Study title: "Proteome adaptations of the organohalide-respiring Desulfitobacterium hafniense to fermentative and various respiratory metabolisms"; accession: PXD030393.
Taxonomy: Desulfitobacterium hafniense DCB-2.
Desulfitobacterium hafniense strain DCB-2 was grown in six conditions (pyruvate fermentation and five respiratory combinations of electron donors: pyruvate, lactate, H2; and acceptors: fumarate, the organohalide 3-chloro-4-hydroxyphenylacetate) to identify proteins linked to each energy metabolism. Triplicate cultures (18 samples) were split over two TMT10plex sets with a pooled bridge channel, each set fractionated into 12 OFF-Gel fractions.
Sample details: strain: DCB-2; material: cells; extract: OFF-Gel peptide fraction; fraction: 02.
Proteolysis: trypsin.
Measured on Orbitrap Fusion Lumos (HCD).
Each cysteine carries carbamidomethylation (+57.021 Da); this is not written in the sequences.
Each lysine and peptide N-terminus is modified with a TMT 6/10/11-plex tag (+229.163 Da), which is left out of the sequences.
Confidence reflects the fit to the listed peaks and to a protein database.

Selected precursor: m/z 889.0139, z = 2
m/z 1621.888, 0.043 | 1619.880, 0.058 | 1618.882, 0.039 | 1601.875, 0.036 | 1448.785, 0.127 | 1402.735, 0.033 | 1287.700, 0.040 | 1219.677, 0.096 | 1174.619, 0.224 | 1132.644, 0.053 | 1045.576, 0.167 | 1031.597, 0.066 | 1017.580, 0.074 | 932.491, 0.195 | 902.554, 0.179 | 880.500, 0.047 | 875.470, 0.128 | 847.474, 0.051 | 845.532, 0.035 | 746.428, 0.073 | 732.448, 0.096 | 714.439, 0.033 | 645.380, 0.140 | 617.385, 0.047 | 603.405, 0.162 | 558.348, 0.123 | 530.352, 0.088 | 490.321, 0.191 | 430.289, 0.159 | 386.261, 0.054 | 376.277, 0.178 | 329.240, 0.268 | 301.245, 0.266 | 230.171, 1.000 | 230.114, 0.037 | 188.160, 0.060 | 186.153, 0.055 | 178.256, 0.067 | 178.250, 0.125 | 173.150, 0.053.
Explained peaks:
y1+: 376.28
y2+: 490.32
y3+: 603.41
y4+: 732.45
y5+: 845.53
y6+: 902.55
y7+: 1031.60
y8+: 1132.64
y9+: 1219.68
y11+: 1448.79
b1+: 329.24
b2+: 430.29
b3+: 558.35
b4+: 645.38
b5+: 746.43
b6+: 875.47
b7+: 932.49
b8+: 1045.58
b9+: 1174.62
b10+: 1287.70
y4-H2O+: 714.44
a1+: 301.25
a3+: 530.35
a4+: 617.39
a6+: 847.47
a8+: 1017.58
p-NH3++: 880.50
internal TQ: 230.11
whole tag: 230.17
Interpretation: VTQSTEGLELNK (0.99)
Theoretical neutral mass: 1776.0035 Da
Mass error: +5.5 ppm
Matched intensity: 87%
Cleavages seen: 11 of 11
Protein: Glutamate synthase (NADPH), homotetrameric (Dhaf_3501, B8FQ58)
Location: 399-410
Measured neutral mass: 1776.013 Da
Order taken from the database: none